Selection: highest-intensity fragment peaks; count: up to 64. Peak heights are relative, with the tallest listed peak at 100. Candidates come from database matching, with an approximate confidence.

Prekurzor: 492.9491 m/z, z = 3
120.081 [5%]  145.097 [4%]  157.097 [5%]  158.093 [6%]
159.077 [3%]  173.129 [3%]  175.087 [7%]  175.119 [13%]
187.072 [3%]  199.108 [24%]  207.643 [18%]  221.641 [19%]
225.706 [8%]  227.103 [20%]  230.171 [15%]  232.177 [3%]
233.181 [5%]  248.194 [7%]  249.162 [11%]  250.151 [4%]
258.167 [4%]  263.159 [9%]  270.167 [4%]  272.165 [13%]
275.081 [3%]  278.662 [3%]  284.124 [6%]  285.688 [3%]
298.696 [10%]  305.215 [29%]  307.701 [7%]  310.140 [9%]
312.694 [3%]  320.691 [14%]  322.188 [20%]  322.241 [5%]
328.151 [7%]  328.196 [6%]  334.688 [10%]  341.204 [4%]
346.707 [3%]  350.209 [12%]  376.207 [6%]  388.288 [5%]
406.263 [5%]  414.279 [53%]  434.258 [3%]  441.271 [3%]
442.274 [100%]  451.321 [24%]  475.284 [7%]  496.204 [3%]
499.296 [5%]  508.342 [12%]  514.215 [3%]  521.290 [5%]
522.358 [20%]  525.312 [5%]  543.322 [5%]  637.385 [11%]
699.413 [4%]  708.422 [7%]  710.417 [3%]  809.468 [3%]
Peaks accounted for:
451.321 → y1
522.358 → y2
637.385 → y3
708.422 → y4
809.468 → y5
442.274 → b1
221.641 → b1²⁺
270.167 → b2²⁺
334.688 → b3²⁺
376.207 → b4-H2O²⁺
414.279 → a1
310.140 → PET-H2O internal
328.151 → PET internal
514.215 → PETAD internal
305.215 → tag ion
Best hit: (tmtpro)-HPETADAK(tmtpro), very strong
Modified residues: a TMTpro tag on the N-terminus and a TMTpro tag on K8
Elemental formula: C52[13C]14H107N13[15N]4O20
Explained intensity: 46%
Backbone bonds with an ion: 7 of 7
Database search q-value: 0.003
Residues whose order the peaks leave open: none

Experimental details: Organism of origin: Rattus norvegicus. Cleaved with trypsin. The fragmentation method was HCD, and the measurements were made on Orbitrap Fusion.